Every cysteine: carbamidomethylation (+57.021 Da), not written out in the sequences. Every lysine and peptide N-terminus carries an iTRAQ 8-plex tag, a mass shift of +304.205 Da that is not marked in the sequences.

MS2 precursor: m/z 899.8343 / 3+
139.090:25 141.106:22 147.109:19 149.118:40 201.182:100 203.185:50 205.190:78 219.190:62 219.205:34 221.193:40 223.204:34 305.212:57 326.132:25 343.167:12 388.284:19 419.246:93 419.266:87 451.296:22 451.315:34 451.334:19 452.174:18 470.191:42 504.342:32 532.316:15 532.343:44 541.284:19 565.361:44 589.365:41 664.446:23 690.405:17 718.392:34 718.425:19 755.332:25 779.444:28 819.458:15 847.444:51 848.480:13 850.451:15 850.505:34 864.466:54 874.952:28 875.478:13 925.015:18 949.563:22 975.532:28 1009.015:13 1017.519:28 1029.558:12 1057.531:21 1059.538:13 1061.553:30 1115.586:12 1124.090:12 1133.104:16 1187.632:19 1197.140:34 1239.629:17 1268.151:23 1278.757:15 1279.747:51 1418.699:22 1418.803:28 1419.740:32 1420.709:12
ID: NLGEEKPAGEDVADVNK - 0.99
Modified residues: only the fixed ones | Chemical formula: C95[13C]21H193N30[15N]3O39 | Calculated monoisotopic mass: 2696.4749 Da | Precursor mass error: +2.3 ppm | Intensity explained: 32% | Backbone bonds with an ion: 11 of 16 | Stretches of unproven order: N1-L2, P7-D11
Ion assignments:
139.090 25 n/a
141.106 22 n/a
147.109 19 n/a
149.118 40 n/a
201.182 100 n/a
203.185 50 n/a
205.190 78 n/a
219.190 62 n/a
219.205 34 n/a
221.193 40 n/a
223.204 34 n/a
305.212 57 intact tag
326.132 25 n/a
343.167 12 n/a
388.284 19 n/a
419.246 93 n/a
419.266 87 n/a
451.296 22 n/a
451.315 34 y1
451.334 19 n/a
452.174 18 n/a
470.191 42 int(PAGED)
504.342 32 a2
532.316 15 n/a
532.343 44 b2
541.284 19 n/a
565.361 44 y2
589.365 41 b3
664.446 23 n/a
690.405 17 a4
718.392 34 b4
718.425 19 n/a
755.332 25 n/a
779.444 28 y4
819.458 15 n/a
847.444 51 b5
848.480 13 n/a
850.451 15 n/a
850.505 34 y5
864.466 54 n/a
874.952 28 b11++
875.478 13 n/a
925.015 18 n/a
949.563 22 y6
975.532 28 n/a
1009.015 13 b14-NH3++
1017.519 28 b14++
1029.558 12 n/a
1057.531 21 n/a
1059.538 13 n/a
1061.553 30 n/a
1115.586 12 b16-NH3++
1124.090 12 b16++
1133.104 16 n/a
1187.632 19 n/a
1197.140 34 n/a
1239.629 17 n/a
1268.151 23 n/a
1278.757 15 n/a
1279.747 51 b6
1418.699 22 n/a
1418.803 28 n/a
1419.740 32 n/a
1420.709 12 n/a

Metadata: Sampled organism(s): Arachis hypogaea. Proteolysis was carried out with trypsin. The peptides were measured on TripleTOF 5600.